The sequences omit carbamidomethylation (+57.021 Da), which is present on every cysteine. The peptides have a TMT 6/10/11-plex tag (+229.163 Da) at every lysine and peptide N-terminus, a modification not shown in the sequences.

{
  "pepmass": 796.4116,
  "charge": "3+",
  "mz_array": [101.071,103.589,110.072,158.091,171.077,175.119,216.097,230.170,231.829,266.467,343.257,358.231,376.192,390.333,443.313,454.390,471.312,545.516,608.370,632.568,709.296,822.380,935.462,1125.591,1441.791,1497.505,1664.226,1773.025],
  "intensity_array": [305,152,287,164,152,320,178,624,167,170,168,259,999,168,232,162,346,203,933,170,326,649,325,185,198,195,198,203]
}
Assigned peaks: 376.192 is y3, 608.370 is b3, 822.380 is y7, 230.170 is whole tag, 471.312 is b2, 709.296 is y6, 935.462 is y8, 175.119 is y1, 101.071 is Imm-Q, 110.072 is Imm-H, 358.231 is b1, 443.313 is a2, 216.097 is int QS, 158.091 is y1-NH3
Peptide matches:
  QIHQSVTDTNVILSMDNSR	90%
Mods: only the fixed ones
Elemental formula: C96[13C]4H168N29[15N]O35S
Precursor mass error: +0.7 ppm
Bonds covered: 8 of 18
Species: Homo sapiens
Precursor neutral mass: 2386.213 Da
Termini: one end was not made by the enzyme
Order not fixed by the main ion series: Q4-V11, S14-D16, N17-S18

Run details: The analysed material came from Homo sapiens. Sample conditions: material: lysate mix of HEK293, K-562, HepG2 cells and placenta; method: kinobeads pull-down, TMT labelled. Proteolysis was carried out with trypsin.